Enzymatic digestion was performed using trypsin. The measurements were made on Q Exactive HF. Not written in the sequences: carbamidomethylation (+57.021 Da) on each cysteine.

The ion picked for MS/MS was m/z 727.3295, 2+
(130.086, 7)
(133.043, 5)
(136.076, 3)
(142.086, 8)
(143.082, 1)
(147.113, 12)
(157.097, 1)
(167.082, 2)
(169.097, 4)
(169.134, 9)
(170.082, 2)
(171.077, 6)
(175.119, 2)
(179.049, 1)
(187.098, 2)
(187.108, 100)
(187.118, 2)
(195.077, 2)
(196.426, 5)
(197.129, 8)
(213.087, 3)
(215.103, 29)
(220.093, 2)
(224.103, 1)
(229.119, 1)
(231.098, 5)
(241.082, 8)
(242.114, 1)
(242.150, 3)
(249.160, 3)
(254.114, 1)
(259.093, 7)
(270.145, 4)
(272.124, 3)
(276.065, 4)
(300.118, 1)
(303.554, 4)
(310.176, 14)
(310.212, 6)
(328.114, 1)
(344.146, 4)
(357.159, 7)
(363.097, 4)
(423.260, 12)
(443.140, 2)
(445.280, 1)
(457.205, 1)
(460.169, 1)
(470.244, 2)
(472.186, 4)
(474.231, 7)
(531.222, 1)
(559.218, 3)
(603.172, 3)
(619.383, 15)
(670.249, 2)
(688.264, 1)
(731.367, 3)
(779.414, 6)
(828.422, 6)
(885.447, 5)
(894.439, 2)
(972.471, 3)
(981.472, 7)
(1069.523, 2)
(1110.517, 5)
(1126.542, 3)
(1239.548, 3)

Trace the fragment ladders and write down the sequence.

In neutral form, the 2+ precursor at m/z 727.3295 has a mass of 1452.644 Da.

y ions in order from the C-terminus, measured from water plus a proton (19.018):
y1 147.113: +128.095 = K
y2 310.176: +163.063 = Y
y3 423.260: +113.084 = L/I
y5 619.383: +196.123 = a gap that could be P + V
y6 779.414: +160.031 = C(+57.02)
y7 894.439: +115.025 = D
y8 981.472: +87.033 = S
y9 1110.517: +129.045 = E
y10 1239.548: +129.031 = E
Interval from the last y ion to the full peptide (MH+): 214.10 = a gap that could be D + V

Here is the b series, read from the N-terminus and starting from a proton (1.007):
b2 215.103: +214.096 = a gap that could be D + V
b3 344.146: +129.043 = E

Sequence with mass gaps: {214.096}EESDC{196.123}LYK. I and L are not distinguished.

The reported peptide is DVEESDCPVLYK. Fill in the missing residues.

214.096: DV, 214.095 by calculation
196.123: PV, 196.121 by calculation
Peptide mass: 1452.644 Da (calculated).

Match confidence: high, 99%
Fragment ions:
a2	187.11
b2	215.10
y5	619.38
y2	310.18
y3	423.26
y1	147.11
int(PV-CO)	169.13
int(EE-H2O)	241.08
int(PV)	197.13
y8	981.47
y1-NH3	130.09
int(CPV)	357.16
int(EE)	259.09
y6	779.41
int(PVL)	310.21
Imm-C(cam)	133.04
y9	1110.52
int(EE-CO)	231.10
b3	344.15
int(DCPV)	472.19
int(SDC)	363.10
int(DC)	276.07
Imm-Y	136.08
y10	1239.55
y7	894.44
int(CPVL)	470.24
int(VE)	229.12